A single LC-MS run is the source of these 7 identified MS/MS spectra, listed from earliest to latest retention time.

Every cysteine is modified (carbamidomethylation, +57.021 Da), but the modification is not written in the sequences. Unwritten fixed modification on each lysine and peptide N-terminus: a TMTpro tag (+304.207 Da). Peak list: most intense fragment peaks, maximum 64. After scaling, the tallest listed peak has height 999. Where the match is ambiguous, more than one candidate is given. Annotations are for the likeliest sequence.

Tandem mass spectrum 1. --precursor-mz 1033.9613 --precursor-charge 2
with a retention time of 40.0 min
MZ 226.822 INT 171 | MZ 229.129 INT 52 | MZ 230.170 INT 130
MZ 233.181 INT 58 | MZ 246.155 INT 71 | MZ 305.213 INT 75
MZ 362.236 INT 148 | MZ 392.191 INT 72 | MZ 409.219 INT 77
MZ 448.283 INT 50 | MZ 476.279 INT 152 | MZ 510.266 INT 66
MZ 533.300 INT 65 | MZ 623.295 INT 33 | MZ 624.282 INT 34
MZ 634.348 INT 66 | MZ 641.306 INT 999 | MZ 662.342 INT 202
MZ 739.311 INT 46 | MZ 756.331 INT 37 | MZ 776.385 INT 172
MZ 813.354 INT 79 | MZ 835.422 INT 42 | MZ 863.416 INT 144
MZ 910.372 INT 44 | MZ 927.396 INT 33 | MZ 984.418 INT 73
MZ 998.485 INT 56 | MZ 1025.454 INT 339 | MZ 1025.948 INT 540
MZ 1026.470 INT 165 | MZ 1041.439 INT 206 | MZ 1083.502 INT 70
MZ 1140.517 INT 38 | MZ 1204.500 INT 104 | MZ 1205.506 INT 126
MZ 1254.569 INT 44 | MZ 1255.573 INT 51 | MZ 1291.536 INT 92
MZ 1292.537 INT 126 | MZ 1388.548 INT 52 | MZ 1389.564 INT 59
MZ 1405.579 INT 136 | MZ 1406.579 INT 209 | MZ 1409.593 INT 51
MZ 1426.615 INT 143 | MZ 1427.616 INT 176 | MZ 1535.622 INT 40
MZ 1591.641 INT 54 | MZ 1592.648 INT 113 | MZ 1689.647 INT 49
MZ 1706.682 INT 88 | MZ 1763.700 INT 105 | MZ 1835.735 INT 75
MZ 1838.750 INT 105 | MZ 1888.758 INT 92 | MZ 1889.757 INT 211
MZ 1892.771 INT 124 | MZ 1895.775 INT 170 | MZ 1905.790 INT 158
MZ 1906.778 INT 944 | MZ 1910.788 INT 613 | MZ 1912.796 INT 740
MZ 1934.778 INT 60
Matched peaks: [(246.155, "y2 +AR"), (409.219, "y3 +Y"), (510.266, "y4 +T"), (641.306, "y5 +M"), (756.331, "y6 +D"), (813.354, "y7 +G"), (927.396, "y8 +N"), (984.418, "y9 +G"), (1041.439, "y10 +G"), (1204.500, "y11 +Y"), (1291.536, "y12 +S"), (1405.579, "y13 +N"), (1591.641, "y15 +GE"), (362.236, "b1 +G"), (476.279, "b2 +N"), (533.300, "b3 +G"), (662.342, "b4 +E"), (776.385, "b5 +N"), (863.416, "b6 +S"), (1026.470, "b7 +Y"), (1083.502, "b8 +G"), (1140.517, "b9 +G"), (1254.569, "b10 +N"), (1426.615, "b12 +GD"), (229.129, "y2-NH3"), (392.191, "y3-NH3"), (623.295, "y5-H2O"), (624.282, "y5-NH3"), (739.311, "y6-NH3"), (910.372, "y8-NH3"), (1388.548, "y13-NH3"), (1409.593, "b12-NH3"), (448.283, "a2"), (634.348, "a4"), (835.422, "a6"), (998.485, "a7"), (1025.454, "precursor-NH3 2+"), (305.213, "cleaved tag"), (1025.948, "precursor-NH3 2+ 13C"), (1205.506, "y11 13C"), (1255.573, "b10 13C"), (1292.537, "y12 13C"), (1406.579, "y13 13C"), (1427.616, "b12 13C")]
Possible sequences:
  GNGENSYGGNGDMTYAR (confidence 99%)
Modified residues: only the fixed ones; Bond coverage: 15 of 16; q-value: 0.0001; Neutral mass: 2065.908 Da

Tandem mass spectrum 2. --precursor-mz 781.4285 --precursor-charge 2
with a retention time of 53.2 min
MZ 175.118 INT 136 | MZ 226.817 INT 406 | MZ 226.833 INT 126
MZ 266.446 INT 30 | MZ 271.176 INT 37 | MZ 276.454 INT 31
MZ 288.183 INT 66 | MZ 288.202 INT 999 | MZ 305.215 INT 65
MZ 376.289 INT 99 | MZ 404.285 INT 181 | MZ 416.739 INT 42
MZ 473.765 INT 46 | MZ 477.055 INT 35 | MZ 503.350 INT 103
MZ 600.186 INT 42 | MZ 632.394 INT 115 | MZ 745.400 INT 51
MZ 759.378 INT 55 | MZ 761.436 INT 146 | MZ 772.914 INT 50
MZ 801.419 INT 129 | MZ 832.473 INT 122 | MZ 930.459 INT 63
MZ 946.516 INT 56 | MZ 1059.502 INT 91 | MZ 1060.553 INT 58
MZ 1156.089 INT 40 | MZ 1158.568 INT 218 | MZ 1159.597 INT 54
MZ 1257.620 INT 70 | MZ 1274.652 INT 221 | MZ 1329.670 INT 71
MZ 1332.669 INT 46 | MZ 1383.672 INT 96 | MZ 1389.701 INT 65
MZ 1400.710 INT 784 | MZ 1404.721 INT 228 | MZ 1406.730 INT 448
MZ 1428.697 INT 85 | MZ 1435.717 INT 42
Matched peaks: [(175.118, "y1 +R"), (288.202, "y2 +I"), (801.419, "y7"), (930.459, "y8 +E"), (1059.502, "y9 +E"), (1158.568, "y10 +V"), (404.285, "b1 +V"), (503.350, "b2 +V"), (632.394, "b3 +E"), (761.436, "b4 +E"), (832.473, "b5 +A"), (946.516, "b6 +N"), (1060.553, "b7 +N"), (1274.652, "b9 +VD"), (271.176, "y2-NH3"), (1257.620, "b9-NH3"), (376.289, "a1"), (772.914, "precursor-NH3 2+"), (305.215, "cleaved tag")]
Possible sequences:
  VVEEANNVDIR (confidence 99%)
Modified residues: only the fixed ones; Bond coverage: 9 of 10; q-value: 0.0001; Neutral mass: 1560.842 Da

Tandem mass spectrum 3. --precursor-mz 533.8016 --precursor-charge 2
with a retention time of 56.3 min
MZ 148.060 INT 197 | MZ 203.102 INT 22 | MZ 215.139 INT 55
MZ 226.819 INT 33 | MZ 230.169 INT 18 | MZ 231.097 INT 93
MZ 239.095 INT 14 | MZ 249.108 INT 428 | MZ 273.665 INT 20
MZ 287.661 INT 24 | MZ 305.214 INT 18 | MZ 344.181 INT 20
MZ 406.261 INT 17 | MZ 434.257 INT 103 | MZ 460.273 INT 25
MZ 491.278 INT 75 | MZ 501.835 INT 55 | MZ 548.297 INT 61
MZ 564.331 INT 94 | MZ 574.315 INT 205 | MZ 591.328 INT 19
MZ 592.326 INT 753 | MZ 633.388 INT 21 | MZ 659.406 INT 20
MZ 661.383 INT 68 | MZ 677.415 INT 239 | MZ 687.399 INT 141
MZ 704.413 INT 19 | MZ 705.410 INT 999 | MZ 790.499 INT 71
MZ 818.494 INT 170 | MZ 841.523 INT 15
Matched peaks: [(148.060, "y1 +E"), (249.108, "y2 +T"), (434.257, "b1 +E"), (491.278, "b2 +G"), (592.326, "b3 +T"), (705.410, "b4 +L"), (818.494, "b5 +I"), (231.097, "y2-H2O"), (344.181, "y3-H2O"), (574.315, "b3-H2O"), (687.399, "b4-H2O"), (406.261, "a1"), (564.331, "a3"), (677.415, "a4"), (790.499, "a5"), (215.139, "internal TL"), (305.214, "cleaved tag")]
Possible sequences:
  EGTLITE (confidence 99%)
Modified residues: only the fixed ones; Bond coverage: 6 of 6; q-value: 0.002; Neutral mass: 1065.589 Da

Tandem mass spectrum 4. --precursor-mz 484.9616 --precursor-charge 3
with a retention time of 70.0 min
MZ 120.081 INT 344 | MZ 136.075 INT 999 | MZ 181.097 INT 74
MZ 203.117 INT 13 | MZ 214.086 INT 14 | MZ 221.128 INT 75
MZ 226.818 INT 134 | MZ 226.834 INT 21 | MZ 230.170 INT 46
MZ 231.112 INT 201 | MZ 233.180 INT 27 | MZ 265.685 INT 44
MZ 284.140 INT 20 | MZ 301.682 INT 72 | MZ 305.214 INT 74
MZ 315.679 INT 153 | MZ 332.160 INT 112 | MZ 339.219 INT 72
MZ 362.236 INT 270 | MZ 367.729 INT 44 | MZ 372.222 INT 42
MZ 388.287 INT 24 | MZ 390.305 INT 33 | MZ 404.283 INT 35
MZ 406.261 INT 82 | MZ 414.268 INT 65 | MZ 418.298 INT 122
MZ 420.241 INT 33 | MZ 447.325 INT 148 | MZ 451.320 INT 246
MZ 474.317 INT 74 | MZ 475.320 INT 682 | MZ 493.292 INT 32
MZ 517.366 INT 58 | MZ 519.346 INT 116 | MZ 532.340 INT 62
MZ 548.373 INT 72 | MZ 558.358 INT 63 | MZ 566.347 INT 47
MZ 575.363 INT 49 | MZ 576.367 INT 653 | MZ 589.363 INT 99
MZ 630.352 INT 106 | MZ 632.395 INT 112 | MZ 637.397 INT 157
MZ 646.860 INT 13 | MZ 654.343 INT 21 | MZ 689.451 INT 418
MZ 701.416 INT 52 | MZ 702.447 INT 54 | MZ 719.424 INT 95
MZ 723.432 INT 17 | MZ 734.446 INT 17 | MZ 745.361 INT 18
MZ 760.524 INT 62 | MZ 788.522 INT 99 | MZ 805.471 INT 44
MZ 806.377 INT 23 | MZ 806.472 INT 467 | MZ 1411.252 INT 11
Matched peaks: [(451.320, "y1 +K"), (637.397, "y2 +W"), (734.446, "y3 +P"), (367.729, "y3 2+"), (418.298, "b1 +I"), (517.366, "b2 +V"), (632.395, "b3 +D"), (719.424, "b4 +S"), (701.416, "b4-H2O"), (390.305, "a1"), (305.214, "cleaved tag")]
Possible sequences:
  IVDSPWK (confidence 90%)
Modified residues: only the fixed ones; Bond coverage: 6 of 6; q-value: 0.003; Neutral mass: 1451.863 Da

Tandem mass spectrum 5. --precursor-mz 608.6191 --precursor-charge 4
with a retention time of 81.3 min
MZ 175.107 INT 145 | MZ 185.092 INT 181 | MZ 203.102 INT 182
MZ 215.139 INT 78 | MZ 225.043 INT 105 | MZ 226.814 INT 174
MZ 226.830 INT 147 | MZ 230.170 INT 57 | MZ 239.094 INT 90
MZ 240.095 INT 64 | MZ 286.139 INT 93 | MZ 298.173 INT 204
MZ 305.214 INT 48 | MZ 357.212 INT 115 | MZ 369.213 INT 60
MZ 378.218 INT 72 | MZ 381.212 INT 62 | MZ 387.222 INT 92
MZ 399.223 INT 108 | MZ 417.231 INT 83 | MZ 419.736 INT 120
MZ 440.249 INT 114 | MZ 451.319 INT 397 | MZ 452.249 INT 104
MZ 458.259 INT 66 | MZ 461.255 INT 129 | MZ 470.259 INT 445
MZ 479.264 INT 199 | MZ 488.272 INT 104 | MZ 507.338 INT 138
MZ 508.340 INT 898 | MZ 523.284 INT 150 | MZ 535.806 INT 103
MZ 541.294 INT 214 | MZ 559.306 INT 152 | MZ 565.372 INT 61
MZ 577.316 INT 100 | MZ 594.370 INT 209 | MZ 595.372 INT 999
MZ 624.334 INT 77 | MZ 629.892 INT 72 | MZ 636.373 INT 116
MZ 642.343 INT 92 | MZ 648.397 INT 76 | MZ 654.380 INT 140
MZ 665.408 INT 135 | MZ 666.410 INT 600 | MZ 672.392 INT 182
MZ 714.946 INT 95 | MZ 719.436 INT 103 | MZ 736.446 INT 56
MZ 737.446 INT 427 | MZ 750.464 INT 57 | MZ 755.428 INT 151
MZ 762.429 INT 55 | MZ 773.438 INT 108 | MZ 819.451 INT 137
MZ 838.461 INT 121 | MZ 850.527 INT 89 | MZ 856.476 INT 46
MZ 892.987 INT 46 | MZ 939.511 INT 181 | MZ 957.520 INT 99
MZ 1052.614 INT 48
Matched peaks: [(451.319, "y1 +K"), (565.372, "y8 2+"), (629.892, "y9 2+ +E"), (714.946, "y11 2+ +GL"), (750.464, "y12 2+ +A"), (819.451, "b5"), (305.214, "cleaved tag")]
Possible sequences:
  ASNLELAGLEGIRPLAAK (confidence 90%)
Modified residues: only the fixed ones; Bond coverage: 6 of 17; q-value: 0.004; Neutral mass: 2430.447 Da

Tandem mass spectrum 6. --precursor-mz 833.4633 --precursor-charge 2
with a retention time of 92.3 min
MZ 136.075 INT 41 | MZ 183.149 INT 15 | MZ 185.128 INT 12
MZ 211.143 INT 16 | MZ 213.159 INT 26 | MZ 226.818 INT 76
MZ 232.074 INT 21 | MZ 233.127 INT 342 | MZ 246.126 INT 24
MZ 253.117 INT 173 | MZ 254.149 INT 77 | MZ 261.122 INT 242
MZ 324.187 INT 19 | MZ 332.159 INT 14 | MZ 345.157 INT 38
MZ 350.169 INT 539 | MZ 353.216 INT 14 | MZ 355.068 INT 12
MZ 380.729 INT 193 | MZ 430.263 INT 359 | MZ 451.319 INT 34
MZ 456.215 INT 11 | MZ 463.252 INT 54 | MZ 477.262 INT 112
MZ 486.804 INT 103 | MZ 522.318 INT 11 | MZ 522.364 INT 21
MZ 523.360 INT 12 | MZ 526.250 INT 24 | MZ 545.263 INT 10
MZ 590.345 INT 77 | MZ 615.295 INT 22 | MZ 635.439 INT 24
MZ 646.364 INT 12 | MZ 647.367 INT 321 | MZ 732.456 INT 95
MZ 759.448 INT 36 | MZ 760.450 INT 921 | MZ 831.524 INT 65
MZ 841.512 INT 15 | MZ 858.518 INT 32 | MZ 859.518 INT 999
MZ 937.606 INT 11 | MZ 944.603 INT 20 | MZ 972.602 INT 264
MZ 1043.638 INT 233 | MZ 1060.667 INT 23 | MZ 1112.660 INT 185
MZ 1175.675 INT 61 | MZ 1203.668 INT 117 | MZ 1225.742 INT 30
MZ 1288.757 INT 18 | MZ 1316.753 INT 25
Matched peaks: [(253.117, "y2 +YA"), (350.169, "y3 +P"), (463.252, "y4 +L"), (477.262, "b2 +GD"), (590.345, "b3 +L"), (647.367, "b4 +G"), (760.450, "b5 +L"), (859.518, "b6 +V"), (972.602, "b7 +I"), (1043.638, "b8 +A"), (1203.668, "b9 +C"), (1316.753, "b10 +L"), (332.159, "y3-H2O"), (841.512, "b6-H2O"), (732.456, "a5"), (831.524, "a6"), (944.603, "a7"), (1175.675, "a9"), (1288.757, "a10"), (183.149, "internal LP-CO"), (185.128, "internal IA"), (211.143, "internal LP"), (213.159, "internal LV"), (232.074, "internal AC"), (233.127, "internal PY-CO"), (261.122, "internal PY"), (345.157, "internal IAC"), (136.075, "imm(Y)")]
Possible sequences:
  GDLGLVIACLPYA (confidence 99%)
Modified residues: only the fixed ones; Bond coverage: 10 of 12; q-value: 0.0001; Neutral mass: 1664.912 Da

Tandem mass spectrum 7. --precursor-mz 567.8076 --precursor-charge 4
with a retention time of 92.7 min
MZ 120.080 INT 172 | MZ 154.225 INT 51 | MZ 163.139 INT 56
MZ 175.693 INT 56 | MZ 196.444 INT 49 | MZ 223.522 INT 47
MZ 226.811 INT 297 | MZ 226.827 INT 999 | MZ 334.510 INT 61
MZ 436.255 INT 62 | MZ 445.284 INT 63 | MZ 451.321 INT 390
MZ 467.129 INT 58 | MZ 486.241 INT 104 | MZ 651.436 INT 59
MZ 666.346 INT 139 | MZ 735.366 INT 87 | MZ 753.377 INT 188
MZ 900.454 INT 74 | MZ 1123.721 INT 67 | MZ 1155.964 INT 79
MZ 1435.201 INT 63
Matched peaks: [(451.321, "y1 +K"), (651.436, "y3 +SL"), (436.255, "b1 +M"), (666.346, "b3 +TE"), (753.377, "b4 +S"), (900.454, "b5 +F"), (735.366, "b4-H2O"), (120.080, "imm(F)")]
Possible sequences:
  MTESFAQLFEESLK (confidence 90%)
Modified residues: only the fixed ones; Bond coverage: 6 of 13; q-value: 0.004; Neutral mass: 2267.201 Da

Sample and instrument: Protein digestion was performed with trypsin. Data acquired on Orbitrap Fusion Lumos.